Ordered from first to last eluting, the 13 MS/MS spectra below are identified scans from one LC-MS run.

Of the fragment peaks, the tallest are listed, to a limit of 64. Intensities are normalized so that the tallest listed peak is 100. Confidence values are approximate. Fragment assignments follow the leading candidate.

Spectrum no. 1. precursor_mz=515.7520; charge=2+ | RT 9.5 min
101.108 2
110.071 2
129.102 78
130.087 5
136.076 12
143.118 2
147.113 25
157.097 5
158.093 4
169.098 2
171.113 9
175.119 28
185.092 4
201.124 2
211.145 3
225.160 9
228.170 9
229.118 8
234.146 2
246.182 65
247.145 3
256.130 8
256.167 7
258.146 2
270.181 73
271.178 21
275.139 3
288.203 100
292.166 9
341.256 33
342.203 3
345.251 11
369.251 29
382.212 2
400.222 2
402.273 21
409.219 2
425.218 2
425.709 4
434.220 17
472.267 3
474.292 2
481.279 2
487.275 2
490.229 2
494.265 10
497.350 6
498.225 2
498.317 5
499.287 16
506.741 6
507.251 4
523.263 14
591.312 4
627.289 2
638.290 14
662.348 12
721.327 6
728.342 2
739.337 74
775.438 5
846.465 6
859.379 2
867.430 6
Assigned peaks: 175.119: y1 +R; 409.219: y3 +FS; 523.263: y4 +N; 638.290: y5 +D; 739.337: y6 +T; 867.430: y7 +K; 434.220: y7++; 292.166: b2 +YK; 158.093: y1-NH3; 721.327: y6-H2O; 425.218: y7-H2O++; 425.709: y7-NH3++; 275.139: b2-NH3; 490.229: b4-H2O; 506.741: p-H2O++; 101.108: immonium K; 136.076: immonium Y
Sequence: YKTDNFSR
P(correct): 0.99
Elemental formula: C45H67N13O15

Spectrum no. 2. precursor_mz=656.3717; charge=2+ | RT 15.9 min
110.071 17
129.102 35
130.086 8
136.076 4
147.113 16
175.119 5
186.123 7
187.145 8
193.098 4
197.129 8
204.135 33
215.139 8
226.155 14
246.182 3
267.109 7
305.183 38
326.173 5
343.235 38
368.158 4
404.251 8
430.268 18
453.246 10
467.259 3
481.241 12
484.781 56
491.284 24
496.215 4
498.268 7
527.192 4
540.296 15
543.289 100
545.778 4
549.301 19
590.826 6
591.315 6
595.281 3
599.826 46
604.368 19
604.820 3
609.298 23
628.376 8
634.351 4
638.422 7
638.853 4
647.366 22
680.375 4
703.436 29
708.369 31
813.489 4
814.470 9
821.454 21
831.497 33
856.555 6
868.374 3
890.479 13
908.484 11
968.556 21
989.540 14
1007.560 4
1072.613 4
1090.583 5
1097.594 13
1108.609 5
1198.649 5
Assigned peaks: 147.113: y1 +K; 204.135: y2 +G; 305.183: y3 +T; 404.251: y4 +V; 491.284: y5 +S; 604.368: y6 +I; 703.436: y7 +V; 831.497: y8 +Q; 968.556: y9 +H; 484.781: y9++; 1097.594: y10 +E; 549.301: y10++; 1198.649: y11 +T; 599.826: y11++; 215.139: b2 +IT; 481.241: b4 +EH; 609.298: b5 +Q; 708.369: b6 +V; 821.454: b7 +I; 908.484: b8 +S; 1007.560: b9 +V; 1108.609: b10 +T; 129.102: y1-H2O; 130.086: y1-NH3; 186.123: y2-H2O; 813.489: y8-H2O; 814.470: y8-NH3; 540.296: y10-H2O++; 590.826: y11-H2O++; 591.315: y11-NH3++; 197.129: b2-H2O; 326.173: b3-H2O; 890.479: b8-H2O; 989.540: b9-H2O; 1090.583: b10-H2O; 187.145: a2; 453.246: a4; 680.375: a6; 647.366: p-H2O++; 267.109: internal-EH; 368.158: internal-TEH; 496.215: internal-TEHQ; 110.071: immonium H
Sequence: ITEHQVISVTGK
P(correct): 0.99
Elemental formula: C57H98N16O19

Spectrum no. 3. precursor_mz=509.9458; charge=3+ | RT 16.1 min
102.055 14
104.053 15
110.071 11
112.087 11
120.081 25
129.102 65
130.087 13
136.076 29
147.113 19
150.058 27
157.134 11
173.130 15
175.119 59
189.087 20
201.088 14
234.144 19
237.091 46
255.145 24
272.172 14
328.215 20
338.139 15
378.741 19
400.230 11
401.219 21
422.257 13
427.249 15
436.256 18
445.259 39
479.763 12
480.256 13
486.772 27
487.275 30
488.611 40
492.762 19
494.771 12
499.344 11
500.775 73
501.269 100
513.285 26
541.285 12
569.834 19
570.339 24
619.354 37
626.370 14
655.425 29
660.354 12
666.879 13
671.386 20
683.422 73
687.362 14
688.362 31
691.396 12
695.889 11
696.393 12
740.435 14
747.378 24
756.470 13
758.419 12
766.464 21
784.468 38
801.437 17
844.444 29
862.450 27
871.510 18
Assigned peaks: 147.113: y1 +K; 234.144: y2 +S; 513.285: y9++; 569.834: y10++ +I; 626.370: y11++ +L; 129.102: y1-H2O; 130.087: y1-NH3; 488.611: p-CH4SO+++; 102.055: immonium E; 104.053: immonium M; 110.071: immonium H; 570.339: y10++ 13C
Sequence: M[Oxidation]ELINEHKIGISK
P(correct): 0.90
Elemental formula: C66H114N18O21S

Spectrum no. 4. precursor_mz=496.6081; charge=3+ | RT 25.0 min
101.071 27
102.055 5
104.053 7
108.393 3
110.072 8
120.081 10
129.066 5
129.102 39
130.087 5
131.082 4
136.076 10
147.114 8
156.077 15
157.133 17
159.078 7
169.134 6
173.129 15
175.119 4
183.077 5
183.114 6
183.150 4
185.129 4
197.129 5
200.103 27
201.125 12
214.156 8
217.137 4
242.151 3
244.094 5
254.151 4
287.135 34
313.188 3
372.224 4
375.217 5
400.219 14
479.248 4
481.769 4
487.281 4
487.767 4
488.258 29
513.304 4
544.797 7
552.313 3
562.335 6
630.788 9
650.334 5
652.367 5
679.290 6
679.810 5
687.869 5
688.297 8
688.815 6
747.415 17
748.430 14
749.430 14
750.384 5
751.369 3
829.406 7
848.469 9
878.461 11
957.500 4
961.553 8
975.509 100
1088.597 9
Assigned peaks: 147.114: y1 +K; 562.335: y4 +WTK; 747.415: y6 +GQ; 878.461: y7 +M; 975.509: y8 +P; 488.258: y8++; 1088.597: y9 +I; 544.797: y9++; 687.869: y12++ +SAQ; 201.125: b2 +IS; 400.219: b4 +AQ; 513.304: b5 +I; 129.102: y1-H2O; 130.087: y1-NH3; 957.500: y8-H2O; 479.248: y8-H2O++; 183.114: b2-H2O; 254.151: b3-H2O; 173.129: a2; 372.224: a4; 131.082: internal-SA-CO; 159.078: internal-SA; 200.103: internal-AQ; 214.156: internal-QI-CO; 242.151: internal-QI; 287.135: internal-SAQ; 313.188: internal-AQI; 101.071: immonium Q; 104.053: immonium M
Sequence: ISAQIPMGQWTKK
P(correct): 0.99
Elemental formula: C67H110N18O18S

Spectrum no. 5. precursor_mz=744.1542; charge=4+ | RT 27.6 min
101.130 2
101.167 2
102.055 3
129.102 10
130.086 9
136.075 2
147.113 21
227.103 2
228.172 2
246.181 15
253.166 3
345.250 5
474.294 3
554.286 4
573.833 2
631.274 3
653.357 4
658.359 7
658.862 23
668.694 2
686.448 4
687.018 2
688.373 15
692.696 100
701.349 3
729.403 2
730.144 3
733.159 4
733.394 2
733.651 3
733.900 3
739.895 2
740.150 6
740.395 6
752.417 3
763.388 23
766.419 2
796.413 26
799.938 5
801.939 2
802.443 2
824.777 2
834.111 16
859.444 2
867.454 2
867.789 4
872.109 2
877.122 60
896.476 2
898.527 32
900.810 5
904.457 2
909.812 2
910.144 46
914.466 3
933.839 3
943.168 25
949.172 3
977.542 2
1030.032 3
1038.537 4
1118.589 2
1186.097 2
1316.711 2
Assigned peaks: 147.113: y1 +K; 246.181: y2 +V; 345.250: y3 +V; 474.294: y4 +E; 686.448: y6 +VI; 898.527: y8 +PD; 799.938: y15++; 914.466: y17++ +ND; 573.833: b9++; 688.373: b11++ +ND; 766.419: b13++ +GV; 801.939: b14++ +A; 867.454: b15++ +M; 1038.537: b18++ +RAD; 692.696: b18+++; 763.388: b20+++ +PD; 796.413: b21+++ +V; 834.111: b22+++ +I; 877.122: b23+++ +E; 910.144: b24+++ +V; 943.168: b25+++ +V; 129.102: y1-H2O; 130.086: y1-NH3; 228.172: y2-H2O; 253.166: b2-NH3; 1030.032: b18-NH3++; 739.895: p-NH3++++; 554.286: internal-PDVIE; 653.357: internal-PDVIEV; 102.055: immonium E; 136.075: immonium Y; 740.150: p-NH3++++ 13C; 740.395: p-NH3++++ 13C2; 802.443: b14++ 13C
Sequence: LREITTIYRNDGVAMRADPDVIEVVK
P(correct): 0.90
Elemental formula: C129H217N37O41S

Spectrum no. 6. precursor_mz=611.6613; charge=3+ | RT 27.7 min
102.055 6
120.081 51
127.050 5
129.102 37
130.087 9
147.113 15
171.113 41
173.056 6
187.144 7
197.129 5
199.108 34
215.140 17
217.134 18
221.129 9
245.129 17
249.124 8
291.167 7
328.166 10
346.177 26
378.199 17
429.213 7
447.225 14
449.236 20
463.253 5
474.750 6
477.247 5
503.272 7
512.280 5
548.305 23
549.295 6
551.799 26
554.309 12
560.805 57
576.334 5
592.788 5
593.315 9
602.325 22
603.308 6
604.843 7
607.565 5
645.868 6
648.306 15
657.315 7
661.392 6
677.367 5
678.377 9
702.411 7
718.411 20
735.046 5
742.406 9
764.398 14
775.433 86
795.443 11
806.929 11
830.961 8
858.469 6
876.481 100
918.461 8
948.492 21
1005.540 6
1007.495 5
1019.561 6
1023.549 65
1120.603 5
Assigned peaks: 147.113: y1 +K; 463.253: y4 +TSQ; 576.334: y5 +L; 645.868: y11++; 702.411: y12++ +I; 795.443: y14++ +GE; 830.961: y15++ +A; 554.309: y15+++; 173.056: b2 +GD; 129.102: y1-H2O; 130.087: y1-NH3; 102.055: immonium E
Sequence: GDAGEIKELTDKLTSQK
P(correct): 0.90
Elemental formula: C77H133N21O30

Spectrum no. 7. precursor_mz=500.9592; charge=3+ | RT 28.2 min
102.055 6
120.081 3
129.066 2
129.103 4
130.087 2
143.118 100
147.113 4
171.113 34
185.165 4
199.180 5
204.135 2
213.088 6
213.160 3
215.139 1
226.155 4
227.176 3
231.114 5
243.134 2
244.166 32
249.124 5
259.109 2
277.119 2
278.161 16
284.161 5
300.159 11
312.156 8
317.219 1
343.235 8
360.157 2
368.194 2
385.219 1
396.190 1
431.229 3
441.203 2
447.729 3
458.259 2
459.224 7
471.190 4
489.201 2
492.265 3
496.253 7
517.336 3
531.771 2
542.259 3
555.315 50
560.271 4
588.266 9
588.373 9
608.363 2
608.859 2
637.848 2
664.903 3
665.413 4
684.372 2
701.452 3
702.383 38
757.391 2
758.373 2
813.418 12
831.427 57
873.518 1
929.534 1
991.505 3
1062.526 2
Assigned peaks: 147.113: y1 +K; 757.391: y6; 447.729: y7++ +H; 991.505: y8 +P; 496.253: y8++; 1062.526: y9 +A; 531.771: y9++; 637.848: y11++ +VI; 227.176: b2 +IL; 129.103: y1-H2O; 130.087: y1-NH3; 199.180: a2; 120.081: immonium F
Sequence: ILVIAPHYNSFVK
P(correct): 0.90
Elemental formula: C73H113N17O17
Likely co-fragmented peptide: GIEFPDVPK, charge 2, m/z 501.27; its peaks: 171.113: b2; 244.166: y2; 343.235: y3; 458.259: y4; 555.315: y5; 702.383: y6; 758.373: b7; 831.427: y7

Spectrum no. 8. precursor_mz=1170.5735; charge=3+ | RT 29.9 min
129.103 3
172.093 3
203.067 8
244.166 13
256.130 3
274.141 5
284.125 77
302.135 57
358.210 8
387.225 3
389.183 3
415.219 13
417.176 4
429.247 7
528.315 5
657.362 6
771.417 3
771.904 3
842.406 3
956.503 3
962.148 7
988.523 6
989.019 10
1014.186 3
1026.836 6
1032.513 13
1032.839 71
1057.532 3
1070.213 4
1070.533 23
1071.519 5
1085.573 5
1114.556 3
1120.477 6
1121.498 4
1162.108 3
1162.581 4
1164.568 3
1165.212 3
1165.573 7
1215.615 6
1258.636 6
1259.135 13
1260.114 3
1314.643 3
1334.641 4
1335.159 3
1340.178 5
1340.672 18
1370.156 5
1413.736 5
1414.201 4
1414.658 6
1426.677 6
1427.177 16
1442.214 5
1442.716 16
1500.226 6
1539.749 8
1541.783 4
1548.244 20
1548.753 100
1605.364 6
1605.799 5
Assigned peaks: 244.166: y2 +PK; 358.210: y3 +N; 429.247: y4 +A; 528.315: y5 +V; 657.362: y6 +E; 956.503: y8 +WI; 1085.573: y9 +E; 1314.643: y11 +ND; 1541.783: y13 +KV; 771.417: y13++; 988.523: y17++; 1164.568: y20++ +TNH; 1258.636: y22++ +ST; 1340.178: y23++ +Y; 1442.214: y25++ +GF; 1548.244: y27++ +PD; 203.067: b2 +DS; 302.135: b3 +V; 415.219: b4 +L; 1427.177: b25++; 129.103: y1-H2O; 1539.749: y27-NH3++; 284.125: b3-H2O; 274.141: a3; 387.225: a4; 417.176: internal-PDGF; 989.019: y17++ 13C; 1259.135: y22++ 13C
Sequence: DSVLPDGFYSTTNHPTHVKVNDEWIEVANPK
P(correct): 0.99
Elemental formula: C157H233N41O51

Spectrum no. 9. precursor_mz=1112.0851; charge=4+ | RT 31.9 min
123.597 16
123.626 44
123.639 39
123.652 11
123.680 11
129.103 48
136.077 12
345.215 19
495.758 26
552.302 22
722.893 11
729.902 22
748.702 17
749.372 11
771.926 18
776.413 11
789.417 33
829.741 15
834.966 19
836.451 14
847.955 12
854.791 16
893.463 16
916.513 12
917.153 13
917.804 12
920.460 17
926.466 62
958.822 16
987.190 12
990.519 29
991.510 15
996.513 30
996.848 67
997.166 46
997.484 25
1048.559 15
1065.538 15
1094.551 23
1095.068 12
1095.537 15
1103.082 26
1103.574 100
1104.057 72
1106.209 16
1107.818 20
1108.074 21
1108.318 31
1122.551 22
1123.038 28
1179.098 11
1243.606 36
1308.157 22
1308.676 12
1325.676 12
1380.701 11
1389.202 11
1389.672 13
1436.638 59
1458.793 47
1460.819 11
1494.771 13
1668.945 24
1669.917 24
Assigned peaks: 345.215: y3 +PTK; 1048.559: y9; 1458.793: y13; 729.902: y13++; 1668.945: y15 +PI; 834.966: y15++; 916.513: y16++ +Y; 776.413: b8; 990.519: b10 +VD; 495.758: b10++; 1103.574: b11 +L; 552.302: b11++; 771.926: b15++; 893.463: b17++ +QD; 1122.551: b21++; 748.702: b21+++; 1179.098: b22++ +L; 1243.606: b23++ +E; 1389.202: b25++ +KY; 926.466: b25+++; 958.822: b26+++ +P; 996.513: b27+++ +I; 1095.537: b30+++ +PAE; 129.103: y1-H2O; 1380.701: b25-NH3++; 1107.818: p-NH3++++; 136.077: immonium Y; 996.848: b27+++ 13C; 1108.074: p-NH3++++ 13C; 1108.318: p-NH3++++ 13C2
Sequence: TGRPGAVHVDLPKDVQDDDLDLEKYPIPAEINLQGYKPTK
P(correct): 0.90
Elemental formula: C198H314N52O64

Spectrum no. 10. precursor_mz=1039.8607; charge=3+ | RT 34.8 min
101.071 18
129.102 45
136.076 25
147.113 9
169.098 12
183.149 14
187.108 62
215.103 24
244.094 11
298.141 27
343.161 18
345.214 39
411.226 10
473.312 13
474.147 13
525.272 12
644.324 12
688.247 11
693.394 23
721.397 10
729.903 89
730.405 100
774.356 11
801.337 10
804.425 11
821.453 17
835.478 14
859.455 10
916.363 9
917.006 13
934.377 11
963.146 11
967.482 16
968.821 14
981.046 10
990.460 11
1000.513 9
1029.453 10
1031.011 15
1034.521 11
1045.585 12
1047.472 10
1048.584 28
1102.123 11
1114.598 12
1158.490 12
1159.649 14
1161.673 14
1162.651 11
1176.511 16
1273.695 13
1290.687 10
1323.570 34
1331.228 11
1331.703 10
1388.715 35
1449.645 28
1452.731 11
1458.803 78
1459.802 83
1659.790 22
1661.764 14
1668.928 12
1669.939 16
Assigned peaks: 147.113: y1 +K; 345.214: y3 +PT; 473.312: y4 +K; 693.394: y6 +GY; 821.453: y7 +Q; 411.226: y7++; 1048.584: y9 +NL; 1161.673: y10 +I; 1290.687: y11 +E; 1458.803: y13 +PA; 729.903: y13++; 1668.928: y15 +PI; 215.103: b2 +DV; 343.161: b3 +Q; 688.247: b6 +DDD; 801.337: b7 +L; 916.363: b8 +D; 1029.453: b9 +L; 1158.490: b10 +E; 1449.645: b12 +KY; 1659.790: b14 +PI; 129.102: y1-H2O; 804.425: y7-NH3; 1273.695: y11-NH3; 721.397: y13-NH3++; 187.108: a2; 169.098: internal-PA; 244.094: internal-QD; 298.141: internal-PAE; 474.147: internal-QDDD; 525.272: internal-PAEIN; 101.071: immonium Q; 136.076: immonium Y; 730.405: y13++ 13C; 1459.802: y13 13C; 1669.939: y15 13C
Sequence: DVQDDDLDLEKYPIPAEINLQGYKPTK
P(correct): 0.99
Elemental formula: C139H217N33O48
Likely co-fragmented peptide: ILSENSIFEIEDDSPESR, charge 2, m/z 1040.49; its peaks: 644.324: b6; 934.377: y8; 1176.511: y10; 1323.570: y11

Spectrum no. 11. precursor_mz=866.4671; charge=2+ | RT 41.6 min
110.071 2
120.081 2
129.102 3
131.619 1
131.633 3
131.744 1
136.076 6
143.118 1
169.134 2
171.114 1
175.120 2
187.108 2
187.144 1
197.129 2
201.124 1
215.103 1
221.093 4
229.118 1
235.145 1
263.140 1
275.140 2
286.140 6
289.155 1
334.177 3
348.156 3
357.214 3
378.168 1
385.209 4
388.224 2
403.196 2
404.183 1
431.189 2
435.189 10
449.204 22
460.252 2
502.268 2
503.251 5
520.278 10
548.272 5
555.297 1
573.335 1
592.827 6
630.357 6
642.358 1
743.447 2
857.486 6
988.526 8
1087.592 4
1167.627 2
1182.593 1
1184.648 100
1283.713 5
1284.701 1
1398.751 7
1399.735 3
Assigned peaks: 175.120: y1 +R; 460.252: y4 +GVE; 573.335: y5 +L; 630.357: y6 +G; 743.447: y7 +L; 857.486: y8 +N; 988.526: y9 +M; 1087.592: y10 +V; 1184.648: y11 +P; 592.827: y11++; 1283.713: y12 +V; 642.358: y12++; 1398.751: y13 +D; 221.093: b2 +YG; 334.177: b3 +I; 449.204: b4 +D; 548.272: b5 +V; 1167.627: y11-NH3; 431.189: b4-H2O; 520.278: a5; 143.118: internal-GI-CO; 169.134: internal-VP-CO; 171.114: internal-GI; 187.108: internal-DV-CO; 197.129: internal-VP; 201.124: internal-ID-CO; 215.103: internal-DV; 229.118: internal-ID; 286.140: internal-GID; 385.209: internal-GIDV; 555.297: internal-PVMNL; 136.076: immonium Y
Sequence: YGIDVPVMNLGLGVER
P(correct): 0.99
Elemental formula: C77H126N20O23S

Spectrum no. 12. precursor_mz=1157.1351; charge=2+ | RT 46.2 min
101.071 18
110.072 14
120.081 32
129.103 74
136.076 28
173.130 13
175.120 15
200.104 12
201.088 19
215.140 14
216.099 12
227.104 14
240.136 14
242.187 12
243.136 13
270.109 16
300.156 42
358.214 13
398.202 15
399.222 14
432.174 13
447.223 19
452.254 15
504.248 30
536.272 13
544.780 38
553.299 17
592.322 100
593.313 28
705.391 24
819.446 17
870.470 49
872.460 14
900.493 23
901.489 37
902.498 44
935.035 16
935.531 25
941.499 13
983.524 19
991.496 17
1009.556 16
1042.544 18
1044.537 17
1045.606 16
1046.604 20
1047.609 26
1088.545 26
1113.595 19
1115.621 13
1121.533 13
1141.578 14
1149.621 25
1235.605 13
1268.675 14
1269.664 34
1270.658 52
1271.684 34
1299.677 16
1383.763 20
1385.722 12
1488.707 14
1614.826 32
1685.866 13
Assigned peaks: 504.248: y4; 900.493: y8; 1268.675: y12; 201.088: b2 +EA; 300.156: b3 +V; 447.223: b4 +F; 1045.606: b9; 129.103: y1-H2O; 1009.556: b19-H2O++; 120.081: immonium F; 1046.604: b9 13C; 1047.609: b9 13C2
Sequence: EAVFPFLKLPGVDPVLSPEMK
P(correct): 0.90
Elemental formula: C110H173N23O29S

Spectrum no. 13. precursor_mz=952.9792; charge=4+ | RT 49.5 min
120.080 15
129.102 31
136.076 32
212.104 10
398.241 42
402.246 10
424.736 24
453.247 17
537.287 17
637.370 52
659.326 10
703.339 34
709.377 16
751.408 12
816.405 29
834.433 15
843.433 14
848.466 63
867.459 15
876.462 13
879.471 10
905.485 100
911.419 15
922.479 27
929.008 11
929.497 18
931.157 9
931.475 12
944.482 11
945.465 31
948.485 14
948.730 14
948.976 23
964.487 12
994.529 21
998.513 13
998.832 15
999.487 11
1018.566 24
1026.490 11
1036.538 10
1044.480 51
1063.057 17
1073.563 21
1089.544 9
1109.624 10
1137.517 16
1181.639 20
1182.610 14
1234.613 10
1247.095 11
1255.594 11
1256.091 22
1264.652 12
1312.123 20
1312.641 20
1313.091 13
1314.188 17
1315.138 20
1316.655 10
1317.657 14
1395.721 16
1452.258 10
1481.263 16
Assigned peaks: 402.246: y4; 703.339: y7 +GED; 945.465: y9 +EL; 1073.563: y10 +K; 537.287: y10++; 879.471: y16++; 929.008: y17++ +V; 994.529: y18++ +M; 1063.057: y19++ +H; 1234.613: y22++ +DDI; 922.479: y25+++ +PSL; 998.513: y27+++ +LD; 1044.480: b9; 911.419: b16++; 1026.490: b18++ +MV; 1255.594: b22++; 1312.123: b23++ +L; 948.485: p-H2O++++; 948.730: p-NH3++++; 948.976: p-NH3++++ 13C; 1256.091: b22++ 13C
Sequence: RGMENLDLDPSLDDIHMVIESELIKELGEDVAGR
P(correct): 0.90
Elemental formula: C161H266N44O58S2
Likely co-fragmented peptide: MGPEQVEEVAKKMVEEIKPDFIVYIGPNPAAPGPK, charge 4, m/z 952.75; its peaks: 398.241: y4; 637.370: y7; 751.408: y8; 848.466: y9; 905.485: y10; 1018.566: y11; 1181.639: y12

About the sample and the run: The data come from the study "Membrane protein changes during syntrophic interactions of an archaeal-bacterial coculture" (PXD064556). Species in the dataset: Nitratidesulfovibrio vulgaris str. Hildenborough and Methanococcus maripaludis S2. Recorded for this sample: treatment: monoculture; material: whole cells; medium: CCMA medium, anaerobic, 37 °C; time: stationary phase. Enzyme used for proteolysis: trypsin. Mass spectrometer: Orbitrap Exploris 480. Fragmentation method: HCD.